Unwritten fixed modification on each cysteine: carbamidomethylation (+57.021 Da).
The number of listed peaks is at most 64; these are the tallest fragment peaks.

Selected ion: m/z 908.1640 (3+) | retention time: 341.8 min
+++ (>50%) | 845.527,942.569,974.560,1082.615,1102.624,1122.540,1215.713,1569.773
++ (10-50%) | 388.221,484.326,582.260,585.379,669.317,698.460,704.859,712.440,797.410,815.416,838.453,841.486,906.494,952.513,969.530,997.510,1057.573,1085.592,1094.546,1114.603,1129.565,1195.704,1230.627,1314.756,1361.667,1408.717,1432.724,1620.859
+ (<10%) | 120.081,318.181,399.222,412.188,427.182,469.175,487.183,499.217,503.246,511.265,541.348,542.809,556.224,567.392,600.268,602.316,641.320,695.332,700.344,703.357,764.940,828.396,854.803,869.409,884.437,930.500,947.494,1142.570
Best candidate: LKPEAEELSPDGAAVLQEFLTPVLR [fairly confident]
Modifications: none; Theoretical neutral mass: 2721.4589 Da; Precursor error: +4.1 ppm; Backbone bonds with an ion: 10 of 24; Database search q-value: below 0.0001; Protein: Vps51/Vps67 domain containing protein,putative (BN1205_106970, B6KR65); Location: 494-518; Taxon: Toxoplasma gondii; Order not shown by the fragments: L1-E7, L8-S9, P10-A14, P22-R25
Matched peaks:
y4: 484.326
y5: 585.379
y6: 698.460
y7: 845.527
y8: 974.560
y9: 1102.624
y10: 1215.713
y11: 1314.756
b7: 797.410
b9: 997.510
b14: 1408.717
b14++: 704.859
b16: 1620.859
y9-NH3: 1085.592
y9-H2O++: 542.809
a9: 969.530
int PEAE: 427.182
int PEAEE: 556.224
imm(F): 120.081

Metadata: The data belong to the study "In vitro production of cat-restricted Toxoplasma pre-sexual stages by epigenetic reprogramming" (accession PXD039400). Species in the dataset: Homo sapiens and Toxoplasma gondii RH. Sample details: strain: RH AP2XII-1 mAID / AP2XI-2 mAID; material: infected human foreskin fibroblast cells; genotype: AP2XII-1 and AP2XI-2 conditional double knockdown (auxin-inducible degron); treatment: indole-3-acetic acid (AP2 depletion); time: 48 h; medium: DMEM with 10% fetal bovine serum. The proteins were cleaved with trypsin. The experiment used Q Exactive HF as its mass spectrometer.